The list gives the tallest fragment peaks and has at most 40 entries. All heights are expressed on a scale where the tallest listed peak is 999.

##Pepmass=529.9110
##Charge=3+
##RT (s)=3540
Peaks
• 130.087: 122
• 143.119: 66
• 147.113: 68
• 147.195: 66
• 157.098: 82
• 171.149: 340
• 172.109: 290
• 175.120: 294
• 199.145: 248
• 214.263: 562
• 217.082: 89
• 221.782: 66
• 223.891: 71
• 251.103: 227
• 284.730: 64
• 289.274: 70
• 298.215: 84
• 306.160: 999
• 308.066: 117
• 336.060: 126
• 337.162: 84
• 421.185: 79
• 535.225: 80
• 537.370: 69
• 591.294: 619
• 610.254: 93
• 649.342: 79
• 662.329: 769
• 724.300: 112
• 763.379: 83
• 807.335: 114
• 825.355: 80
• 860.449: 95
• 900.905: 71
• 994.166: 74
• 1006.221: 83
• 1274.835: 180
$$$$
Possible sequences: {"[Carbamidomethyl]-AAHSEGNTTAGLDMR": 0.55, "AAH[Carbamidomethyl]SEGNTTAGLDMR": 0.15}
The peaks do not settle the modification site.
Interpreted peaks under the best match: 172.11 = a2 | 175.12 = y1 | 217.08 = int SE | 306.16 = y2 | 337.16 = b3 | 421.19 = y3 | 535.23 = b5-H2O | 591.29 = y5 | 610.25 = b6 | 662.33 = y6 | 724.30 = b7 | 763.38 = y7 | 807.34 = b8-H2O | 825.36 = b8

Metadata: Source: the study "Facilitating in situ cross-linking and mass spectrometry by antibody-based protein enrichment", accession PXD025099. Taxonomy: Homo sapiens. Sample conditions: treatment: no cross-linker; extract: anti-CCT antibody immunoprecipitation. Digestion: trypsin. For these measurements the instrument was Q Exactive HF and fragmentation was done by HCD.